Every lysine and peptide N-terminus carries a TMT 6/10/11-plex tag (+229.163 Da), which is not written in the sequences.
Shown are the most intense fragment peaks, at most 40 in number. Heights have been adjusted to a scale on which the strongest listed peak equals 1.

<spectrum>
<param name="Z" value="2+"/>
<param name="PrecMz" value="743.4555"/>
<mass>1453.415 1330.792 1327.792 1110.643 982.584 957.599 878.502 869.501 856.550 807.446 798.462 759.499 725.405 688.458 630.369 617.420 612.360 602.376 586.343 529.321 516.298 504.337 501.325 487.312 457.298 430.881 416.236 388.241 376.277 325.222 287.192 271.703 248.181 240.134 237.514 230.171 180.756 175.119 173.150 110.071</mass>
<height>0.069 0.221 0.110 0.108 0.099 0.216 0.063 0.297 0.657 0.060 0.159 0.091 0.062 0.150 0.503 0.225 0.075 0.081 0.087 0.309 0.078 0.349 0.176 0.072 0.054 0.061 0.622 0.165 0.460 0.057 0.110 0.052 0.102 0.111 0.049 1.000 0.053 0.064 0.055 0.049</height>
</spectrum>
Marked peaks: 376.277 y1+, 504.337 y2+, 617.420 y3+, 688.458 y4+, 759.499 y5+, 856.550 y6+, 957.599 y7+, 287.192 b1+, 416.236 b2+, 529.321 b3+, 630.369 b4+, 798.462 b6+, 869.501 b7+, 982.584 b8+, 1110.643 b9+, 487.312 y2-NH3+, 612.360 b4-H2O+, 388.241 a2+, 501.325 a3+, 602.376 a4+, 240.134 PAA internal, 230.171 cleaved tag
Sequence: GEITPAAIQK
Confidence: 0.99
Modifications: only the fixed ones; Calculated monoisotopic mass: 1484.8968 Da; Error: -0.3 ppm; Explained intensity: 82%; Backbone bonds with an ion: 9 of 9; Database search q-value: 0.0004; Order taken from the database: none

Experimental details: The sample comes from Canis lupus familiaris. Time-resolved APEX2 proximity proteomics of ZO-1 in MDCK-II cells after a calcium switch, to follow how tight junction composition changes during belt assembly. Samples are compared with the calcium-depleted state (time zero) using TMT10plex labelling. Sample conditions: strain: MDCK-II. Digestion protease: trypsin. Spectra from Orbitrap Fusion Lumos.